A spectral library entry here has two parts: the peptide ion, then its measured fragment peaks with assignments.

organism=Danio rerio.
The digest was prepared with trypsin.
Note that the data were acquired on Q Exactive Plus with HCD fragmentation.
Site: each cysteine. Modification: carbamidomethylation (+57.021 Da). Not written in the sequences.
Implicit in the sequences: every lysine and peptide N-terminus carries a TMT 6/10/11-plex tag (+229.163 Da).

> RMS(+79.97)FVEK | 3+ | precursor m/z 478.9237
446.264: 100 <p-H3PO4+++>
452.267: 28
293.669: 22 <b3-H3PO4++>
505.316: 21 <y2+>
445.929: 13
230.169: 12 <cleaved tag>
376.275: 12 <y1+>
591.332: 9
590.330: 9
367.203: 8 <b4-H3PO4++>
353.205: 7
120.081: 7 <imm. F>
193.639: 6 <b1++>
604.385: 6 <y3+>
440.260: 6
490.264: 6
344.692: 6
716.373: 5
402.741: 5
751.454: 5 <y4+>
451.728: 5
569.304: 5
445.865: 4
451.934: 3
487.305: 3 <y2-H2O+>
245.161: 3
436.932: 3
582.824: 2
259.158: 2 <b2++>
481.258: 2 <b6-H3PO4++>
328.660: 2
175.118: 2
285.156: 2
589.830: 2
554.312: 2
393.231: 2
268.163: 2
599.835: 2
110.071: 2
172.075: 2
Assignment confidence: confident

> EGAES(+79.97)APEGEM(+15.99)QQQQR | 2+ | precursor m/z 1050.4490
969.956: 100
1001.955: 73 <p-H3PO4++ 13C>
969.455: 63
1001.454: 43 <p-H3PO4++>
1018.443: 15 <p-CH4SO++>
1010.961: 14
756.367: 12 <b6-H3PO4+>
685.331: 11 <b5-H3PO4+>
978.460: 11
992.949: 11
1010.457: 9
616.310: 9 <b4+>
960.950: 8
359.210: 7 <b1+>
1182.543: 7 <y10-CH4SO+>
992.448: 6
960.448: 6
968.953: 6
487.268: 5 <b3+>
107.770: 5
1246.543: 4 <y10+>
230.171: 4 <cleaved tag>
1253.581: 4 <y11-CH4SO+>
1009.940: 4
926.933: 4
1000.954: 4
175.120: 4 <y1+>
111.325: 4
107.714: 3
416.231: 3 <b2+>
956.448: 3 <y8-CH4SO+>
1323.596: 3
982.463: 3 <b8-H3PO4+>
770.385: 3 <y6-CH4SO+>
1041.936: 2 <p-NH3++>
1318.579: 2 <y11+ 13C>
728.372: 2
1317.580: 2 <y11+>
1168.524: 2 <b10-H3PO4+>
111.270: 2
Assignment confidence: confident